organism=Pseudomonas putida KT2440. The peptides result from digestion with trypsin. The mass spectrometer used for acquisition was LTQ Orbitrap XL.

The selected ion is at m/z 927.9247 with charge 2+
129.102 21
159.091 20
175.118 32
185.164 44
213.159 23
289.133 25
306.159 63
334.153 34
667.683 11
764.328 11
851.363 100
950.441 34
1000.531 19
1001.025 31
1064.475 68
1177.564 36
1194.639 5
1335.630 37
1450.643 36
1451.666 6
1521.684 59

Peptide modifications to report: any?
Yes. Modification entry: carbamidomethylation on C13.

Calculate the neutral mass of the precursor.
1853.835 Da, obtained as 2 × (m/z − 1.00728).

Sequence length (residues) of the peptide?
Number of residues: 16.

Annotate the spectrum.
{"y7": 851.36, "y9": 1064.48, "a2": 306.16, "y14": 1521.68, "y12": 1335.63, "y13": 1450.64, "y10": 1177.56, "y8": 950.44, "b2": 334.15, "y1": 175.12, "imm W": 159.09, "y6": 764.33}

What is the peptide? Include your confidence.
WFADGTLNVSSNC[Carbamidomethyl]LDR
Conf.: very high

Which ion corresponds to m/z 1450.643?
mz=1450.643; ion=y13; description=the last 13 residues (DGTLNVSSNCLDR), charge 1+

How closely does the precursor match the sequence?
m/z (calc) = 927.9256; error = -1.0 ppm.

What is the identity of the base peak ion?
m/z 851.363 is y7: the last 7 residues (SSNCLDR), charge 1+.